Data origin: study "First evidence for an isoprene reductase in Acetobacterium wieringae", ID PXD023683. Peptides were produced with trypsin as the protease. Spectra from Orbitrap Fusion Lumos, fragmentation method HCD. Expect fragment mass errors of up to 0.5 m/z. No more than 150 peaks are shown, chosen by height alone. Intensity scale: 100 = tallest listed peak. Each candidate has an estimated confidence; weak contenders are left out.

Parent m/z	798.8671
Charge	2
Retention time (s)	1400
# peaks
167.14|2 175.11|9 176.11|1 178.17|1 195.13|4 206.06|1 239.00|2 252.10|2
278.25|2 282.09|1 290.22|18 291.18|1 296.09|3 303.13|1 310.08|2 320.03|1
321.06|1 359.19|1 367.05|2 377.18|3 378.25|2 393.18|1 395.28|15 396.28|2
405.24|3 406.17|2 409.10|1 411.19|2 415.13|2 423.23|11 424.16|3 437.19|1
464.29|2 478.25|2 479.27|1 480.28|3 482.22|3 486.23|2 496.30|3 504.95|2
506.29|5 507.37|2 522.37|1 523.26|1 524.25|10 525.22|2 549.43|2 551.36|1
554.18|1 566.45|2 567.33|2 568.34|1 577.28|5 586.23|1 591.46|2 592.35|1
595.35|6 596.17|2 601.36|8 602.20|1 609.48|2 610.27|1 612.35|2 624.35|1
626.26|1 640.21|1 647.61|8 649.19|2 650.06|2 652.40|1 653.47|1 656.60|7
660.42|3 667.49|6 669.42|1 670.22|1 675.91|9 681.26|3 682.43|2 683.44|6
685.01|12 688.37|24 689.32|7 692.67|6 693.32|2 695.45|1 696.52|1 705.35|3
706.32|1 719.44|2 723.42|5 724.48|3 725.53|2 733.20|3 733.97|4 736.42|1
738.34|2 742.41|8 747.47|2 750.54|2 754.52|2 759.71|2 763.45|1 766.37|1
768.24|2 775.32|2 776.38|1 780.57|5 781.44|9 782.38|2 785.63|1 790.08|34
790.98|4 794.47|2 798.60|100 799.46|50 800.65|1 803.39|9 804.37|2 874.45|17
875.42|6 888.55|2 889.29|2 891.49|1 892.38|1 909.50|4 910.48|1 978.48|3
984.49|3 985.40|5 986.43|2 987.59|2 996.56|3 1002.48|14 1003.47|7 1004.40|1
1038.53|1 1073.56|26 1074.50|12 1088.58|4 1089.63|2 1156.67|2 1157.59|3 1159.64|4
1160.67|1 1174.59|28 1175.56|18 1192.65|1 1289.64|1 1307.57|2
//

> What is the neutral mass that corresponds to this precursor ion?
Using (m/z − 1.00728) × 2, the mass is 1595.720 Da.

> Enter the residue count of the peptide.
Residue count: 15.

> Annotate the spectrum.
175.11 = y1 | 290.22 = y2 | 601.36 = y5 | 688.37 = y6 | 803.39 = y7 | 874.45 = y8 | 1002.48 = y9 | 1073.56 = y10 | 1174.59 = y11 | 656.60 = y12²⁺ | 685.01 = y13²⁺ | 742.41 = y14²⁺ | 423.23 = b4 | 524.25 = b5 | 595.35 = b6 | 723.42 = b7 | 794.47 = b8 | 909.50 = b9 | 996.56 = b10 | 1192.65 = b12 | 1307.57 = b13 | 486.23 = y4-H2O | 984.49 = y9-H2O | 506.29 = b5-H2O | 577.28 = b6-H2O | 705.35 = b7-H2O | 891.49 = b9-H2O | 892.38 = b9-NH3 | 978.48 = b10-H2O | 1289.64 = b13-H2O | 395.28 = a4 | 496.30 = a5 | 567.33 = a6 | 790.08 = precursor-H2O²⁺ | 424.16 = b4+i | 507.37 = b5-H2O+i | 525.22 = b5+i | 596.17 = b6+i | 602.20 = y5+i | 689.32 = y6+i | 804.37 = y7+i | 875.42 = y8+i | 910.48 = b9+i | 1003.47 = y9+i | 1074.50 = y10+i

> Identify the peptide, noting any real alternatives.
IDGHTAQADSPVDDR - 0.99